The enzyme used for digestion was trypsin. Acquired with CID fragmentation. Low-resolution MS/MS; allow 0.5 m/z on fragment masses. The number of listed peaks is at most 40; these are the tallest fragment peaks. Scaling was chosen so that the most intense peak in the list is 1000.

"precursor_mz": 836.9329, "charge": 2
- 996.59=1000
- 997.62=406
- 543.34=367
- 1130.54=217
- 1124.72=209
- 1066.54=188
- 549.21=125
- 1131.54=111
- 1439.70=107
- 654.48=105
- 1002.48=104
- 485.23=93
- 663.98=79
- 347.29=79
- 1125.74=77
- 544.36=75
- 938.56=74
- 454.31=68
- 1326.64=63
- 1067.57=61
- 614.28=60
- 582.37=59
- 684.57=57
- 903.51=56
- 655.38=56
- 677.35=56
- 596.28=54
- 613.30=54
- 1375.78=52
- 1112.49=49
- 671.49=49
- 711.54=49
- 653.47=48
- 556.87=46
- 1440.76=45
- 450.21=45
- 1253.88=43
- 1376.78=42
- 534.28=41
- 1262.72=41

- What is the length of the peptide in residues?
  15 residues in total.

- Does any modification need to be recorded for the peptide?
  Yes; oxidation on M1.

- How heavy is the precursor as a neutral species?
  1671.851 Da. Working: subtract the proton mass 1.00728 from the m/z, then multiply by 2.

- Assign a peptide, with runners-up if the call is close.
  * M[Oxidation]GTNEKPEVQPVISK, almost certain

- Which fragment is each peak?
  347.29	y3
450.21	y8^2
543.34	y5
544.36	y5 M+1
549.21	b5
614.28	b11^2
653.47	y6-H2O
654.48	y6-NH3
655.38	y6-NH3 M+1
663.98	b12^2
671.49	y6
677.35	b6
684.57	y12^2
903.51	b8
996.59	y9
997.62	y9 M+1
1002.48	b9
1112.49	b10-H2O
1124.72	y10
1125.74	y10 M+1
1130.54	b10
1131.54	b10 M+1
1326.64	b12
1439.70	b13
1440.76	b13 M+1

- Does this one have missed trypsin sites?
  No missed cleavages.

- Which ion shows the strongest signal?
  The identity of the m/z 996.59 peak is y9: the last 9 residues (PEVQPVISK), charge 1+.

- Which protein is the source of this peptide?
  ATPase (B9G79_05365, A0A1Z3ND71, Bdellovibrio bacteriovorus), residues 193 to 207.

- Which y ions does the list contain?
  y3, y5, y6, y8, y9, y10 and y12.